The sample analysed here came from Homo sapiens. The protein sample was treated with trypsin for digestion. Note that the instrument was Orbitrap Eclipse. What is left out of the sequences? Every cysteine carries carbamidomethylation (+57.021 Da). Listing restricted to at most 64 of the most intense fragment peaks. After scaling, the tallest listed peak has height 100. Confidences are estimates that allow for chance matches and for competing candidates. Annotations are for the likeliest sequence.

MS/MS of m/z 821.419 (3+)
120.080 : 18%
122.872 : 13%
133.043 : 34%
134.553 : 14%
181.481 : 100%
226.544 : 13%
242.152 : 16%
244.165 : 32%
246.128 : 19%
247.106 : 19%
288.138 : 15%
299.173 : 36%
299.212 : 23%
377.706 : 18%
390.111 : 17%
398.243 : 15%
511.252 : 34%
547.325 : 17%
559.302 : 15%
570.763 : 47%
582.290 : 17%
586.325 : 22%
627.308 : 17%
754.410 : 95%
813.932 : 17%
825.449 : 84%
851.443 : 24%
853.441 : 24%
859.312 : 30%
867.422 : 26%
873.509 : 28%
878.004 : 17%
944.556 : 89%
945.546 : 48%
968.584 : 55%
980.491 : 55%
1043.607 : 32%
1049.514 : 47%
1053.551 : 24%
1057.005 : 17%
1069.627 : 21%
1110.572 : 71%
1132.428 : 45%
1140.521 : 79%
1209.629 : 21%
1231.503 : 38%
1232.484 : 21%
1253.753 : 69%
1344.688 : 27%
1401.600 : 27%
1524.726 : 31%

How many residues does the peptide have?
23 amino acid residues.

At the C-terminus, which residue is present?
Lysine, written K.

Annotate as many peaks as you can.
244.165 y2 +PK; 586.325 y5 +DNI; 754.410 y7 +PA; 377.706 y7²⁺; 825.449 y8 +A; 1053.551 y10 +DI; 1110.572 y11 +G; 1209.629 y12 +V; 851.443 b8; 980.491 b9 +E; 1140.521 b10 +C; 570.763 b10²⁺; 627.308 b11²⁺ +I; 1524.726 b14 +VGD; 511.252 int(PADNI); 133.043 immonium C(cam)

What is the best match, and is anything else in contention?
LALVHDMAECIVGDIAPADNIPK
ID confidence: 99%